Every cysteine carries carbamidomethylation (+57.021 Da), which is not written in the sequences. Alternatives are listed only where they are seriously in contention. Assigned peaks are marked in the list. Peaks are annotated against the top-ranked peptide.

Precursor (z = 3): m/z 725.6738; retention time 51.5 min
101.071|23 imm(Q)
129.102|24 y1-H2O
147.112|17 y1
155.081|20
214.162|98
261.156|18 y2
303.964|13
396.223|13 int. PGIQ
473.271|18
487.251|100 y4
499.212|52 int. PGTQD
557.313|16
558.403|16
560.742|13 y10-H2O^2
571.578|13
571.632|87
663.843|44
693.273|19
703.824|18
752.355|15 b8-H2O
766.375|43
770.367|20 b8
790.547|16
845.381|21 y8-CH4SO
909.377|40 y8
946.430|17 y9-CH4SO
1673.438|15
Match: ASPGTQDLPGIQTGM[Oxidation]M[Oxidation]APENK - highly likely, 90%
Modifications: oxidation on M15 and oxidation on M16 | Formula: C89H147N25O34S2 | Share of listed intensity explained: 46% | Cleavages seen: 5 of 20 | Protein match: Centrosomal protein of 170 kDa (Cep170, Q6A065) | Location: 311-331 | Precursor neutral mass: 2174.000 Da | Order not shown by the fragments: A1-L8, P9-T13, G14-A17, P18-E19

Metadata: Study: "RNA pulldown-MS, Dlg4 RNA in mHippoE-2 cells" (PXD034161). Taxonomy: Mus musculus. Experimental condition: strain: mHippoE-2; material: hippocampal cell line lysate; extract: RNA pulldown, streptavidin-agarose, biotin elution. The protein sample was treated with trypsin for digestion. Run on Q Exactive HF.